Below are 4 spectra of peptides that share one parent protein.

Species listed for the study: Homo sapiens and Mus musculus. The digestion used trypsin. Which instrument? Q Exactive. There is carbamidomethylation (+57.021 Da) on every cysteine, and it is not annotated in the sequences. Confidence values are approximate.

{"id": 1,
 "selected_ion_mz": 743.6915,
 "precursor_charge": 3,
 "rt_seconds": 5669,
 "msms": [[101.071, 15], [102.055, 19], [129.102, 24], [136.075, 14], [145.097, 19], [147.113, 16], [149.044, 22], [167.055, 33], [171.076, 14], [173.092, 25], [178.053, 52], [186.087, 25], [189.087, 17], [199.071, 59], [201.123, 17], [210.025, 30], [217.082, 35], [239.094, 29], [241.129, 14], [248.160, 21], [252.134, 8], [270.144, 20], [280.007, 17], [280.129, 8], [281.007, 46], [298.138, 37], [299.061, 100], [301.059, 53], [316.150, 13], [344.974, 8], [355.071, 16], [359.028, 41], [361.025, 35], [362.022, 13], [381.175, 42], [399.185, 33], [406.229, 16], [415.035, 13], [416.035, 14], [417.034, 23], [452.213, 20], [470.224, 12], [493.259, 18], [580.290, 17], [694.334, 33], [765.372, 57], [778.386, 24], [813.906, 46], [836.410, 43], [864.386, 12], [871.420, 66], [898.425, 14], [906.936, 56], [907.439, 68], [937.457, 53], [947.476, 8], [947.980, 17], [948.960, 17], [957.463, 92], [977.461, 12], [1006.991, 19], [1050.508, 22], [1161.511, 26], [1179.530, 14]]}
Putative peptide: ESVTADAGRYEITAANSSGTTK (0.99)
Marked peaks: 102.055 -> a1, 129.102 -> y1-H2O, 136.075 -> Y immonium, 145.097 -> int TA-CO, 147.113 -> y1, 173.092 -> int TA, 186.087 -> int AN, 189.087 -> a2, 199.071 -> b2-H2O, 201.123 -> int VT, 217.082 -> b2, 248.160 -> y2, 298.138 -> b3-H2O, 316.150 -> b3, 399.185 -> b4-H2O, 406.229 -> y4, 470.224 -> b5-H2O, 493.259 -> y5, 580.290 -> y6, 694.334 -> y7, 765.372 -> y8, 778.386 -> y15^2, 813.906 -> y16^2, 836.410 -> y9, 871.420 -> y17^2, 898.425 -> y18-NH3^2, 906.936 -> y18^2, 907.439 -> y18^2+i, 937.457 -> y10, 957.463 -> y19^2, 1006.991 -> y20^2, 1050.508 -> y21^2, 1161.511 -> b11-H2O, 1179.530 -> b11

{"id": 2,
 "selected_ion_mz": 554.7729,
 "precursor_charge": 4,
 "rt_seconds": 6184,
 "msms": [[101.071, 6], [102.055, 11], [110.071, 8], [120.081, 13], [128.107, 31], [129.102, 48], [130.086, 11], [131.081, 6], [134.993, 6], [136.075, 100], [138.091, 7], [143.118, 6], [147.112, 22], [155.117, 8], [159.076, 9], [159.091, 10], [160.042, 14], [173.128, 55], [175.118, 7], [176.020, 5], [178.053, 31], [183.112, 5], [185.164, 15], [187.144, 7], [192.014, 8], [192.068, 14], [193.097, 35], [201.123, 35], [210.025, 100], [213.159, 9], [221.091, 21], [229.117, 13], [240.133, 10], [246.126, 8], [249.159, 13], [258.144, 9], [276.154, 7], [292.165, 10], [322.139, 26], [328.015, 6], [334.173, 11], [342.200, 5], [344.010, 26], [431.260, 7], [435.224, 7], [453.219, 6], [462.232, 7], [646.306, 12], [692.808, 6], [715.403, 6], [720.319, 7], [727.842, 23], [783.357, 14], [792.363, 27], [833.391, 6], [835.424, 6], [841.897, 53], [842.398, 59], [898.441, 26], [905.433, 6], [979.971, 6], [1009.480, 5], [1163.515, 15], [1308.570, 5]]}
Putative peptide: VTGYIVEYKEEGKEEWEK (0.99)
Marked peaks: 102.055 -> E immonium, 129.102 -> y1-H2O, 130.086 -> y1-NH3, 131.081 -> int TG-CO, 136.075 -> Y immonium, 147.112 -> y1, 159.076 -> int TG, 159.091 -> W immonium, 173.128 -> a2, 183.112 -> b2-H2O, 185.164 -> int IV-CO, 193.097 -> int GY-CO, 201.123 -> b2, 213.159 -> int IV, 221.091 -> int GY, 229.117 -> int VE, 240.133 -> b3-H2O, 258.144 -> b3, 276.154 -> y2, 292.165 -> int YK, 322.139 -> int TGY, 334.173 -> int GYI, 342.200 -> int IVE, 435.224 -> int TGYI, 453.219 -> y7^2, 462.232 -> y3, 646.306 -> y10^2, 720.319 -> y5, 727.842 -> y11^2, 783.357 -> y12-H2O^2, 792.363 -> y12^2, 833.391 -> y13-NH3^2, 841.897 -> y13^2, 842.398 -> y13^2+i, 898.441 -> y14^2, 905.433 -> y7, 979.971 -> y15^2, 1163.515 -> y9

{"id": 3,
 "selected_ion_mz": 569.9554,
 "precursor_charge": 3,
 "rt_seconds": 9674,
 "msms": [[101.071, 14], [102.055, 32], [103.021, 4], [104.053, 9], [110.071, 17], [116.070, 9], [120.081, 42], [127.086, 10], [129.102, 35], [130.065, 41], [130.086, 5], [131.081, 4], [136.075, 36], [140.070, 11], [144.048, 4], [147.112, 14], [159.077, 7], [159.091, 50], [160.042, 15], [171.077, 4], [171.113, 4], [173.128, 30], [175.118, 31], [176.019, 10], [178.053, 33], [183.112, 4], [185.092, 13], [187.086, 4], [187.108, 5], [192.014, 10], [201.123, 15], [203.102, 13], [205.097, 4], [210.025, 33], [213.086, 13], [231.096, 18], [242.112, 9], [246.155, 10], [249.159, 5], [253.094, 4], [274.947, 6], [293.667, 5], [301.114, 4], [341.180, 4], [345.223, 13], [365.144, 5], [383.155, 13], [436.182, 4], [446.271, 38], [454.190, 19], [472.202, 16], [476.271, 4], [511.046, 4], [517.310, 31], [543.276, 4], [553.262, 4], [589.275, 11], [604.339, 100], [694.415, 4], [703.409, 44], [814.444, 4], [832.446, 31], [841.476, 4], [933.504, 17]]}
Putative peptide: ETSTAVWTEVSATVAR (0.99)
Marked peaks: 102.055 -> a1, 131.081 -> int SA-CO, 159.077 -> int SA, 159.091 -> W immonium, 171.113 -> int AV, 173.128 -> int TV-CO, 175.118 -> y1, 183.112 -> int TV-H2O, 187.108 -> int VS, 201.123 -> int TV, 203.102 -> a2, 213.086 -> b2-H2O, 231.096 -> b2, 246.155 -> y2, 293.667 -> y6-H2O^2, 345.223 -> y3, 446.271 -> y4, 472.202 -> b5-H2O, 517.310 -> y5, 589.275 -> b6, 604.339 -> y6, 703.409 -> y7, 814.444 -> y8-H2O, 832.446 -> y8, 933.504 -> y9

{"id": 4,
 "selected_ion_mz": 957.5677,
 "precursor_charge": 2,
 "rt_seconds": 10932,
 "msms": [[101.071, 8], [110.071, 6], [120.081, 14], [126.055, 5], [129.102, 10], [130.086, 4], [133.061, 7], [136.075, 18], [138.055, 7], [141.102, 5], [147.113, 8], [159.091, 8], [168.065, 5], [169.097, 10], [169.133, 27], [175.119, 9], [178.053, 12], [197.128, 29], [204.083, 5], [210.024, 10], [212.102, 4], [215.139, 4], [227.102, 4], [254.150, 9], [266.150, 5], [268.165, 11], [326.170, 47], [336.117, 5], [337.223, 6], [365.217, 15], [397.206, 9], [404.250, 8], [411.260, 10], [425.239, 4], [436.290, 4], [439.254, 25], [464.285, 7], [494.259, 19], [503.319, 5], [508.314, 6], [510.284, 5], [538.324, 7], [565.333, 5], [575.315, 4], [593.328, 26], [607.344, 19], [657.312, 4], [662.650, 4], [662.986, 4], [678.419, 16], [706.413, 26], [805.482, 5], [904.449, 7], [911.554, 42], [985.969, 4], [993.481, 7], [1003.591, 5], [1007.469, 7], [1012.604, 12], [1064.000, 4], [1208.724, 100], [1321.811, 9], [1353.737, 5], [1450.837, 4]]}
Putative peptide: VPAPVEIPVTPPTLVSGLK (0.99)
Marked peaks: 129.102 -> y1-H2O, 130.086 -> y1-NH3, 141.102 -> int PA-CO, 147.113 -> y1, 169.097 -> int PA, 169.133 -> a2, 197.128 -> b2, 215.139 -> int TL, 266.150 -> int PAP, 268.165 -> b3, 326.170 -> int PVE, 337.223 -> a4, 365.217 -> b4, 397.206 -> int APVE, 404.250 -> y4, 411.260 -> int IPVT, 436.290 -> a5, 439.254 -> int PVEI, 464.285 -> b5, 494.259 -> int PAPVE, 503.319 -> y5, 508.314 -> int PPTLV, 565.333 -> a6, 575.315 -> b6-H2O, 593.328 -> b6, 607.344 -> int PAPVEI, 678.419 -> a7, 706.413 -> b7, 911.554 -> y9, 1003.591 -> b10, 1012.604 -> y10, 1208.724 -> y12, 1321.811 -> y13, 1450.837 -> y14

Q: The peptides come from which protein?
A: Titin (TTN, Q8WZ42, Homo sapiens).